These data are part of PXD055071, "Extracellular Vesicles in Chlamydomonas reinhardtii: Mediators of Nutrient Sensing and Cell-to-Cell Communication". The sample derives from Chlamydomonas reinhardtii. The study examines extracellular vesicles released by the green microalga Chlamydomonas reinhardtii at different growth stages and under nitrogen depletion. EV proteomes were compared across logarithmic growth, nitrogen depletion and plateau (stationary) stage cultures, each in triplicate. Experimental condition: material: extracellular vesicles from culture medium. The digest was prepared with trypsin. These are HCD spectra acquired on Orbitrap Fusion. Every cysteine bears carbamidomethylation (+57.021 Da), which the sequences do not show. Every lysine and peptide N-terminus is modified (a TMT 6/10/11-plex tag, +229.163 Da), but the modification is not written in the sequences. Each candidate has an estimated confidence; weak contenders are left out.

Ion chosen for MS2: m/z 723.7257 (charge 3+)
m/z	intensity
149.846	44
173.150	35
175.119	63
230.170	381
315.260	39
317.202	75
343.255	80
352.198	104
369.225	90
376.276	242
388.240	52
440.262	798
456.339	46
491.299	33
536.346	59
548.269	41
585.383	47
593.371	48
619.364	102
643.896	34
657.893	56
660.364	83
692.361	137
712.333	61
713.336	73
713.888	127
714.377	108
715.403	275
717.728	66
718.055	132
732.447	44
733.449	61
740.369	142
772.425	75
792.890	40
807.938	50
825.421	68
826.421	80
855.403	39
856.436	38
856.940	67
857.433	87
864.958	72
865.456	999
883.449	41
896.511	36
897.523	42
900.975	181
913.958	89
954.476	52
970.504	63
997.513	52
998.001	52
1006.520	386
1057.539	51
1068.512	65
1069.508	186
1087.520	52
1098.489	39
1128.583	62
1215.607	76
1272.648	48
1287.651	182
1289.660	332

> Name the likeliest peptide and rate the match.
  LIEKENEDNADAPPR (almost certain)

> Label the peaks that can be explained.
175.119: y1 | 230.170: whole tag | 315.260: a1 | 343.255: b1 | 352.198: y3-NH3 | 369.225: y3 | 440.262: y4 | 456.339: b2 | 536.346: b5++ | 585.383: b3 | 593.371: b6++ | 657.893: b7++ | 715.403: b8++ | 717.728: p-H2O+++ | 718.055: p-NH3+++ | 740.369: y7 | 772.425: b9++ | 792.890: y12++ | 807.938: b10++ | 855.403: y8 | 856.940: b11-NH3++ | 865.456: b11++ | 900.975: b12++ | 913.958: y14++ | 1098.489: y10